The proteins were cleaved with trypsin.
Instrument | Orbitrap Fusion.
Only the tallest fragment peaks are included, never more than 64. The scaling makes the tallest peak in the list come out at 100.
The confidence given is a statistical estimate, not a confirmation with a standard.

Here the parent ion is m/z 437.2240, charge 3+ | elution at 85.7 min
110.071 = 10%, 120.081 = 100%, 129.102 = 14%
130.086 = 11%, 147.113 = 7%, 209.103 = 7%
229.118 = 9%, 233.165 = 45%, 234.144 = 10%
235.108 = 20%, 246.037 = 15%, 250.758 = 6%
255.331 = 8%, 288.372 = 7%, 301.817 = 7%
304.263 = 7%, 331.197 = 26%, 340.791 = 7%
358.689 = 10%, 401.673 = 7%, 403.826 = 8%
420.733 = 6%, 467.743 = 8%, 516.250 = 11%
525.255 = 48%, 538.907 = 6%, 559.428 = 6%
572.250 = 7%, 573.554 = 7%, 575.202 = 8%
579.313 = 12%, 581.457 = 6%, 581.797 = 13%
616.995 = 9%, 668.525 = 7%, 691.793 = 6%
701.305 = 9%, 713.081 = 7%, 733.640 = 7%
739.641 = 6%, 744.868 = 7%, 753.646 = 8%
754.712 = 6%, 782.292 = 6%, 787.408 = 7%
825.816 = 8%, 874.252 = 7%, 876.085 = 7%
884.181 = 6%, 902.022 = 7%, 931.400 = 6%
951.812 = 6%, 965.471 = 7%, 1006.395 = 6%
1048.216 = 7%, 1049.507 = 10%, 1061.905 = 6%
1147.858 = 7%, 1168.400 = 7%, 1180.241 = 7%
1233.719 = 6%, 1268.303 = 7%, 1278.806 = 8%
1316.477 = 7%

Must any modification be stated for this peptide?
Negative.

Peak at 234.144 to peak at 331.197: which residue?
The residue matching the gap of 97.053 is proline (P), residue mass 97.053.

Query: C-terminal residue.
The residue is lysine (K).

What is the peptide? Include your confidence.
FIDFAHTFPSK
Certainty: 99%

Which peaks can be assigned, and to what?
immonium F 120.081, y9^2+ 525.255, a2 233.165, y3 331.197, y1-H2O 129.102, y10^2+ 581.797, y5 579.313, y1-NH3 130.086, y9-H2O^2+ 516.250, y6^2+ 358.689, immonium H 110.071, y9 1049.507, y2 234.144, int. ID 229.118, y8^2+ 467.743, y7 787.408, int. AH 209.103, y1 147.113

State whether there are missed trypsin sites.
No missed sites.

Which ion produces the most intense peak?
mz=120.081; ion=immonium F; description=the immonium ion of phenylalanine

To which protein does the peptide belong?
Inositol polyphosphate multikinase (CHLRE_12g555450v5, A8IYR0), residues 252 to 262.